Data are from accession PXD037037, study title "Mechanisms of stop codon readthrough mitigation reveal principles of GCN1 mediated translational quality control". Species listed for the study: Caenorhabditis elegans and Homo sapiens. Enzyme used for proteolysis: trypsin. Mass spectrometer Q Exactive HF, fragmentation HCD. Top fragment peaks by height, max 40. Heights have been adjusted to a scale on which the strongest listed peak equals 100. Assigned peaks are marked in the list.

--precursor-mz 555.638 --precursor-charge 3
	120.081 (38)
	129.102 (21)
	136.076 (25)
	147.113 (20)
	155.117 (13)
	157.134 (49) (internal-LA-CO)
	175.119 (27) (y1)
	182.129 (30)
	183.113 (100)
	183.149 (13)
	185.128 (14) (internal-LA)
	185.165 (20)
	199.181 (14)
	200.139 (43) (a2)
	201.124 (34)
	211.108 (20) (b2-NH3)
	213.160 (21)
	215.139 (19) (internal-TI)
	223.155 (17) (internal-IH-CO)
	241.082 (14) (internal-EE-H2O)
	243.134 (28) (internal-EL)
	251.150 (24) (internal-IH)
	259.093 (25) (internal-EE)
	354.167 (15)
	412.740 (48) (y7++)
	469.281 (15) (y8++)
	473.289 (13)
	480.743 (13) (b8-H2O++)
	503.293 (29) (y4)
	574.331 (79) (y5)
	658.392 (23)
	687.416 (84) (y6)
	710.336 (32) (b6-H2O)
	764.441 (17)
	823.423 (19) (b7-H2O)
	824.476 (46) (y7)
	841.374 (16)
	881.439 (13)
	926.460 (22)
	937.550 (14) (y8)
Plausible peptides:
1. QVEELEIHLATINR - fairly high
Modified residues: none
Calculated mass: 1663.8893 Da
Order not fixed by the main ion series: Q1-E6, T11-N13